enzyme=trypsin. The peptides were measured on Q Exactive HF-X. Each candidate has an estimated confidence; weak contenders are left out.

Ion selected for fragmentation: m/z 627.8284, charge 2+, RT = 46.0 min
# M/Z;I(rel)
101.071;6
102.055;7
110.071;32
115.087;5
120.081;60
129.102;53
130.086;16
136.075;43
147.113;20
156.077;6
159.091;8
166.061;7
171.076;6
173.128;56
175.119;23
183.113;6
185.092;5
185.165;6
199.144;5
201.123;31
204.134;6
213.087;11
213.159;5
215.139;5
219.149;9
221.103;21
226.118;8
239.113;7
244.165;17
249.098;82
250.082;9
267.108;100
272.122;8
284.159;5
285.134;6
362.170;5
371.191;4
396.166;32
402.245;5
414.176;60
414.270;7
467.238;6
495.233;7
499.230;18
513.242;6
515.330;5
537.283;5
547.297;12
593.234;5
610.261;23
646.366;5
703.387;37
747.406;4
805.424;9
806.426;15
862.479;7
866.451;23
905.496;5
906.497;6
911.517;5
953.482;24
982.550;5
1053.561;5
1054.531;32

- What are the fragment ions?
  m/z 173.128: a2
m/z 136.075: immonium Y
m/z 703.387: y6
m/z 1054.531: y9
m/z 201.123: b2
m/z 953.482: y8
m/z 866.451: y7
m/z 175.119: y1
m/z 547.297: y4
m/z 159.091: immonium W
m/z 183.113: b2-H2O
m/z 284.159: b3-H2O
m/z 646.366: y5
m/z 371.191: b4-H2O

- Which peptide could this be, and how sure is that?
  SLTSYGVSWVR
Assignment confidence: secure

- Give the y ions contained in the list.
  y1, y4, y5, y6, y7, y8 and y9.

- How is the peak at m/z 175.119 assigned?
  The m/z 175.119 peak is y1, meaning the last residue (R), charge 1+.